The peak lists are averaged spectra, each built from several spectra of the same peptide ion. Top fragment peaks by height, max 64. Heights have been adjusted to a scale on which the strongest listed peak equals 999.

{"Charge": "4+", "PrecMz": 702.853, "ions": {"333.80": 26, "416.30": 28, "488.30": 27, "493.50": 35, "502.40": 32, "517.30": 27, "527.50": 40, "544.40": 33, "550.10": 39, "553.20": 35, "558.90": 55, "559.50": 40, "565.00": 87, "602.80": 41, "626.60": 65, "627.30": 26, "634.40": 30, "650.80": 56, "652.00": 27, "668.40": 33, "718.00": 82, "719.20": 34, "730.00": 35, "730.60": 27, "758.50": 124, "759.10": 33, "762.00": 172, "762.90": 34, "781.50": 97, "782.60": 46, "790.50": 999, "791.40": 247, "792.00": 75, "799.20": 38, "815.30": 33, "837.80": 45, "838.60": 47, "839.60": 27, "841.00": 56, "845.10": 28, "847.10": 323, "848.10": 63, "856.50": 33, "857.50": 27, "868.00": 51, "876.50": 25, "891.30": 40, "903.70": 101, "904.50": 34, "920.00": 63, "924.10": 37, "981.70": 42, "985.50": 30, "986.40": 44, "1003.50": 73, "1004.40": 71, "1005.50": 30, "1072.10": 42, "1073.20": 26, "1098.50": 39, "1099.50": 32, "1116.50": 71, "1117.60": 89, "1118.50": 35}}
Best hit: ELSHFANGFLIGSALM(ox)AHDDLHAAVR - very high, 99%
Molecular formula: C124H190N36O37S; Theoretical neutral mass: 2807.3813 Da; Protein match: Tryptophan biosynthesis protein TrpCF (trpC, P00909); Residues: 226-251; Organism: Escherichia coli
Fragment annotation: 416.30 y4, 565.00 y16^3+, 762.00 y14^2+, 781.50 y7, 782.60 y7 isotope, 790.50 y15^2+, 847.10 y16^2+, 856.50 b8, 903.70 y17^2+, 985.50 b9-18, 1003.50 b9, 1116.50 b10

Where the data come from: The biological material was derived from Escherichia coli. The fragmentation method was CID. Fragment m/z values are accurate only to about 0.5.